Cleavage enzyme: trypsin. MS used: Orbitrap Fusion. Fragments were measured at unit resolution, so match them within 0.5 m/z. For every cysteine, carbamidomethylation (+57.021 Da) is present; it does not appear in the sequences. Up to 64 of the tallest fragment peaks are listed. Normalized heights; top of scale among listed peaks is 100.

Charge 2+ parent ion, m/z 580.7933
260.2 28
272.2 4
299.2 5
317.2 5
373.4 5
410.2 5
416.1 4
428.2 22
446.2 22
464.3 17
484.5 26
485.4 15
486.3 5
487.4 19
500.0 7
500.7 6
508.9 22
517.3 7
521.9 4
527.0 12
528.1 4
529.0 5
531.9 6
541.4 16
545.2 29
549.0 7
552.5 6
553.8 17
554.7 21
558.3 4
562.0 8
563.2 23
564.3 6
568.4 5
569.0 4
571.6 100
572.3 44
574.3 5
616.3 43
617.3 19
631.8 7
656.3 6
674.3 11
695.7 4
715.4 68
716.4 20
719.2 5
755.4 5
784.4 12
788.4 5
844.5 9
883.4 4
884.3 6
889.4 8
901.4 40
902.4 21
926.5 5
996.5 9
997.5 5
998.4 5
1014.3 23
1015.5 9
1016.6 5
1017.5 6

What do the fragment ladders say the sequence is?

For the precursor at m/z 580.7933 in charge state 2+, the neutral mass is 1159.572 Da.

y ions read from the C-terminal end; the starting point is water plus a proton (19.018):
y ion 373.4: +354.4 = unidentified residues
y ion 487.4: +114.0 = N
y ion 616.3: +128.9 = E
y ion 715.4: +99.1 = V
y ion 844.5: +129.1 = E
Last y ion to whole peptide (MH+): 316.1 = tentatively C(+57.02) + R, order unknown

The b ions, taken from the N-terminus, build up from a proton (1.007):
b ion 317.2: +316.2 = tentatively C(+57.02) + R, order unknown
b ion 446.2: +129.0 = E
b ion 545.2: +99.0 = V
b ion 674.3: +129.1 = E
b ion 788.4: +114.1 = N
b ion 1014.3: +225.9 = tentatively E + P, or L/I + L/I, order unknown
Last b ion to MH+ minus water: 128.3 = K/Q

Together the steps give <gap 316.2>EVEN<gap 225.9>(K/Q), with each open stretch written as its mass.

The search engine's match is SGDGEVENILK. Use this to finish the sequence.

Gap 316.2 -> SGDG (316.102)
Gap 225.9 -> IL (226.168)
Total: 1159.572 Da calculated, 1159.572 Da from the precursor.

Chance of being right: 0.99
Labelled peaks:
260.2 → y(2) or b(3)
299.2 → b(4)-H2O
317.2 → b(4)
373.4 → y(3)
428.2 → b(5)-H2O
446.2 → b(5)
487.4 → y(4)
508.9 → y(9)^2
545.2 → b(6)
571.6 → p-H2O^2
616.3 → y(5)
617.3 → y(5) isotope
656.3 → b(7)-H2O
674.3 → b(7)
715.4 → y(6)
716.4 → y(6) isotope
788.4 → b(8)
844.5 → y(7)
884.3 → b(9)-NH3
901.4 → y(8) or b(9)
996.5 → b(10)-H2O
1014.3 → b(10)
1015.5 → b(10) isotope